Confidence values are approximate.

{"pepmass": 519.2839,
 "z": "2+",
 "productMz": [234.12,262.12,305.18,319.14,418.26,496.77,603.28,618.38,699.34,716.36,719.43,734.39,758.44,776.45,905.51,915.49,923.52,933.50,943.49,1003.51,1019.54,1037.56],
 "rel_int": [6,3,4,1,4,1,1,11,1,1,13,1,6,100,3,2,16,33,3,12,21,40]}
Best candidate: NFGTK(lac)ISAK
Assignment confidence: strong
Alternatives: none found
Modified residues: lactylation on K5; Monoisotopic mass: 1036.5553 Da; Share of listed intensity explained: 74%; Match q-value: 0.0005; Source protein: ATP-dependent 6-phosphofructokinase, platelet type (Pfkp, Q9WUA3); Order not fixed by the main ion series: S7-K9
Annotated peaks: 234.12 [a2] | 262.12 [b2] | 305.18 [y3] | 319.14 [b3] | 418.26 [y4] | 603.28 [b5-17] | 618.38 [y5] | 716.36 [b6-17] | 719.43 [y6] | 758.44 [y7-18] | 776.45 [y7] | 905.51 [y8-18] | 923.52 [y8] | 1037.56 [parent]

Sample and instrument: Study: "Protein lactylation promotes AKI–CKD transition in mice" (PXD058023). Sample source (organism): Mus musculus. Conditions of this sample: material: kidney. Cleavage enzyme: trypsin. Instrument of acquisition: timsTOF Pro. Fragment peaks have been charge-reduced to 1+ wherever their charge could be determined.